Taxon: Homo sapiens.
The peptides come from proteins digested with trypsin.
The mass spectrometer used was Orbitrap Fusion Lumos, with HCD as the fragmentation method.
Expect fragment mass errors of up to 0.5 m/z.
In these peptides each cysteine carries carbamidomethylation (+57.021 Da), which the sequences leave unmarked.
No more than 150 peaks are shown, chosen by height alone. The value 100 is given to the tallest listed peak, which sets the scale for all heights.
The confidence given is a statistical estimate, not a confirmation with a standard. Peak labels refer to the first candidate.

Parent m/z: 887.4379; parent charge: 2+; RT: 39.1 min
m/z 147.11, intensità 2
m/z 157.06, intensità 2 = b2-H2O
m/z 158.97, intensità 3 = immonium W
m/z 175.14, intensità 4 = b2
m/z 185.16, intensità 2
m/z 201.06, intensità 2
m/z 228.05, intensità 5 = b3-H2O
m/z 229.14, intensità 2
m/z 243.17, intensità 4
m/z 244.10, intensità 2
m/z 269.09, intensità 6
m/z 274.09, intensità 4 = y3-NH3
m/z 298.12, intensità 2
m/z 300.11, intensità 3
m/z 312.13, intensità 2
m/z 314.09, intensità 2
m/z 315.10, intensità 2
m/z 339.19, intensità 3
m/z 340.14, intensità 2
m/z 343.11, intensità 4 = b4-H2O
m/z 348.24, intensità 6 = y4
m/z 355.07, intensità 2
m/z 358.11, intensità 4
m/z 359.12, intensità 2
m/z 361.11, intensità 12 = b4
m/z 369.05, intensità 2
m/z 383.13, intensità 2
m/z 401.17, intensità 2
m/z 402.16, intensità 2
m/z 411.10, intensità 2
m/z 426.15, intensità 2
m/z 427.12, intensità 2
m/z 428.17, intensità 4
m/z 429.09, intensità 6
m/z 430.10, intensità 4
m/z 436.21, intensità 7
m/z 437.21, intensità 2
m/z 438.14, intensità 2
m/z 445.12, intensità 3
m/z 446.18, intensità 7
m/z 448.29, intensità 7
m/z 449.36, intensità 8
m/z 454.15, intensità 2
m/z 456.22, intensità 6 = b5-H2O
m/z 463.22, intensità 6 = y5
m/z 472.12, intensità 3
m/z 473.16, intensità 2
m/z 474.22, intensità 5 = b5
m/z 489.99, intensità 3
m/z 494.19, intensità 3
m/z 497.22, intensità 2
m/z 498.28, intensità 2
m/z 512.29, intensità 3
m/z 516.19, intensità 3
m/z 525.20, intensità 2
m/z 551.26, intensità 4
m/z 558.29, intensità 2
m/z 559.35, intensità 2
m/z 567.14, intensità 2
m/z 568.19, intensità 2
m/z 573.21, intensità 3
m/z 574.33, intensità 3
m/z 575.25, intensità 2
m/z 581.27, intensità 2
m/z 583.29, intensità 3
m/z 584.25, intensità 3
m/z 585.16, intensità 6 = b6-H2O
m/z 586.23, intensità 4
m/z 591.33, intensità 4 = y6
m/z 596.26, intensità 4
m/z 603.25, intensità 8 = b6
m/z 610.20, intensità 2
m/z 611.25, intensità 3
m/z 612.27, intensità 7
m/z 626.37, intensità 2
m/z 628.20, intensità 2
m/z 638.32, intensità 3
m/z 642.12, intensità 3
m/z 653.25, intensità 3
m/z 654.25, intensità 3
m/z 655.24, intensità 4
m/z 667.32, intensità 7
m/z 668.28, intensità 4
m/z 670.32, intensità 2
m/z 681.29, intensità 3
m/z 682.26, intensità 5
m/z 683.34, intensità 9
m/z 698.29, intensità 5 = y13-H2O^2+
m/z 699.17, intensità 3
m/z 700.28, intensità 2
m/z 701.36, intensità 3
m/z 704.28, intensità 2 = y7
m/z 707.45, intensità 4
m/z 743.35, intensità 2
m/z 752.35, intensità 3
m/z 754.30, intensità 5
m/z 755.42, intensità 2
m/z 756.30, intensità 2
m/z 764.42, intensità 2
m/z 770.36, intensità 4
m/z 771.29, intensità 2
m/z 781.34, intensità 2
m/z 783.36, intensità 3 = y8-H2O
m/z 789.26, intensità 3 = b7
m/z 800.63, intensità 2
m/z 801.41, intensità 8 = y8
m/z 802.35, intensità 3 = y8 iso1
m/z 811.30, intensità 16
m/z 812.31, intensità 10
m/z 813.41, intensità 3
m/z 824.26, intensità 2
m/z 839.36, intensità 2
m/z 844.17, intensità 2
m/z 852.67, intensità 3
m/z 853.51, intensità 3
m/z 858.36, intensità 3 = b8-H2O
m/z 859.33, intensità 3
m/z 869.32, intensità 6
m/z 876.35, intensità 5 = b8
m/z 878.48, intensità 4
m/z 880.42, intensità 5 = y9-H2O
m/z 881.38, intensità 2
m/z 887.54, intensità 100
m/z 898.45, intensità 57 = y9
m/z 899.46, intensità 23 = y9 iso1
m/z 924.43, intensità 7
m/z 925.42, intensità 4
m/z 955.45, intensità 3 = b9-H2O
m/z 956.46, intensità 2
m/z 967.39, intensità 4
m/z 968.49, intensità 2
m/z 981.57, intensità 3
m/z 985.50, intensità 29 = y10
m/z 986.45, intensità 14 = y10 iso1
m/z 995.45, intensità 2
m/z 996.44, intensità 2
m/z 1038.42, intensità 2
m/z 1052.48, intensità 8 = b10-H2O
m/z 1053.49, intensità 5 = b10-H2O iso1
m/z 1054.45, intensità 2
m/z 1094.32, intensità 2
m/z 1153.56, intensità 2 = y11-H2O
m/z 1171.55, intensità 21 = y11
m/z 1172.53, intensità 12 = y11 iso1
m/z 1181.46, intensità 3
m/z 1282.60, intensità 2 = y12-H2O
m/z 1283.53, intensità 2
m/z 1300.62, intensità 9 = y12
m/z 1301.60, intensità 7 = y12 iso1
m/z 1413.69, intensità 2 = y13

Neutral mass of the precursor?
In daltons, 1772.861, from (m/z − 1.00728) × 2.

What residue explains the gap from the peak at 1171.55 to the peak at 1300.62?
A residue mass of 129.04, that of glutamate (E), matches the observed gap of 129.07.

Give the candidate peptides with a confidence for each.
SSADLEWSPPLKDGGSK
Confidence in the match: 0.99